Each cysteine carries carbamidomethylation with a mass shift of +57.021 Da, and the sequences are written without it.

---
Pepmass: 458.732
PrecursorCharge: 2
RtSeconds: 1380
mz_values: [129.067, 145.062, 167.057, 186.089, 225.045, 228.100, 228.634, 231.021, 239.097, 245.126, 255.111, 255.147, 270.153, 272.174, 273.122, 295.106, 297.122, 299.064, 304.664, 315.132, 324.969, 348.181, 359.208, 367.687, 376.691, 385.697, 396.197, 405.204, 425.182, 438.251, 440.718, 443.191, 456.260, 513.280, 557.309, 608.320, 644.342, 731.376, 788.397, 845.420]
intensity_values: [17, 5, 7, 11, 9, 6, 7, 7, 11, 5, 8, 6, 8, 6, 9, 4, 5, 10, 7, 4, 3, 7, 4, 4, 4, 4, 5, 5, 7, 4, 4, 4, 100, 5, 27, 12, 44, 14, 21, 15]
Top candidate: AGGSSTPSPR
ID confidence: 99%
Modifications: none | Monoisotopic mass: 915.4410 Da | Explained intensity: 70% | Protein match: Killer cell lectin-like receptor subfamily G member 2 (KLRG2, A4D1S0) | Taxon: Homo sapiens | Observed mass: 915.449 Da
Fragment annotation: 129.067 b2, 145.062 internal GS, 186.089 b3, 245.126 a4, 255.111 b4-H2O, 255.147 y2-NH3, 270.153 y5-H2O++, 272.174 y2, 273.122 b4, 359.208 y3, 385.697 y8-H2O++, 438.251 y4-H2O, 443.191 b6-H2O, 456.260 y4, 557.309 y5, 644.342 y6, 731.376 y7, 788.397 y8, 845.420 y9

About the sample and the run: Source species: Homo sapiens. Ion dissociation was performed by HCD.